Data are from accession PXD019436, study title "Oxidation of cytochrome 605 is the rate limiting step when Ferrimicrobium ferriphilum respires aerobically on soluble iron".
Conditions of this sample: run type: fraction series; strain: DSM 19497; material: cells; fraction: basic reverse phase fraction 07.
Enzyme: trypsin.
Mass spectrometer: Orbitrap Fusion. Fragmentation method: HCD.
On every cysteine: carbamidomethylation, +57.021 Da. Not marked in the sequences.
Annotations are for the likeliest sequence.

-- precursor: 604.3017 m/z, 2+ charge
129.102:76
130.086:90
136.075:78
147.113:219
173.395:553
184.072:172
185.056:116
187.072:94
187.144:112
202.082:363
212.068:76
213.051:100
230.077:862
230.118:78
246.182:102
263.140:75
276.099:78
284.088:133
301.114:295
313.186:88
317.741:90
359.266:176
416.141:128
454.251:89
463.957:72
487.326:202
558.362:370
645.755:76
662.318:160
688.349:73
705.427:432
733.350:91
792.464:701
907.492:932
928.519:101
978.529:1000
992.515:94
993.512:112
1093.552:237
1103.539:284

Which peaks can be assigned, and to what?
147.113: y_1, 246.182: y_2, 359.266: y_3, 487.326: y_4, 558.362: y_5, 705.427: y_6, 792.464: y_7, 907.492: y_8, 454.251: y_8++, 978.529: y_9, 1093.552: y_10, 230.077: b_2, 301.114: b_3, 416.141: b_4, 129.102: y_1-H2O, 130.086: y_1-NH3, 212.068: b_2-H2O, 213.051: b_2-NH3, 284.088: b_3-NH3, 202.082: a_2, 187.072: int. DA, 313.186: int. AQL

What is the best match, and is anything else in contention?
1. NDADSFAQLVK | secure